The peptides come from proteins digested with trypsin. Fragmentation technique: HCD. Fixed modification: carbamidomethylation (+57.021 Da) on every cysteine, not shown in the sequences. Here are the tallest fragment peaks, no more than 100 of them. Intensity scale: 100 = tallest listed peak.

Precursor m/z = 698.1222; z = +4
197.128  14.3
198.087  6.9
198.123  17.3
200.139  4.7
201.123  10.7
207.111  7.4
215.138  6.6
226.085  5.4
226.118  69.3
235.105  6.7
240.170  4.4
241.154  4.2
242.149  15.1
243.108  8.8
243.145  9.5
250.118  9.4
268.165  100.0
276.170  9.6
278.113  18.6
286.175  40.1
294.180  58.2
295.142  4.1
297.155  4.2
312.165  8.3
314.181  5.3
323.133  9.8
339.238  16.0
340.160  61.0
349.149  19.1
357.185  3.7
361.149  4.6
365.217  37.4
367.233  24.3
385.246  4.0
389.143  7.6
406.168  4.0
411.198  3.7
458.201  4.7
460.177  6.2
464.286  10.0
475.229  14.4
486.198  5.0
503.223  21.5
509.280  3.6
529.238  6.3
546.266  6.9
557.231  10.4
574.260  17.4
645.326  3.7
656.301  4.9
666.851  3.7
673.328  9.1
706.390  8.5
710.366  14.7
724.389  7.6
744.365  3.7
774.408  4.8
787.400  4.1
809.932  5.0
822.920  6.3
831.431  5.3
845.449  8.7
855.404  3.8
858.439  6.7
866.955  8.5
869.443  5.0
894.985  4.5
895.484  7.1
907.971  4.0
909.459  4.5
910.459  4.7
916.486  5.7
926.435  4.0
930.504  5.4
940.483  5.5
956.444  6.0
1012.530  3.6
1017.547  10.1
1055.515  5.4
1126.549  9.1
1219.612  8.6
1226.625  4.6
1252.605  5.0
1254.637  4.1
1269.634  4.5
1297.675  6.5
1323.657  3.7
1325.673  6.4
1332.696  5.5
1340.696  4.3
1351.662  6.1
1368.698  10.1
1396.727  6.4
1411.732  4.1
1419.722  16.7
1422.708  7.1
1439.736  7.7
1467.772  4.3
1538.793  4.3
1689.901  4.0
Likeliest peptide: unassigned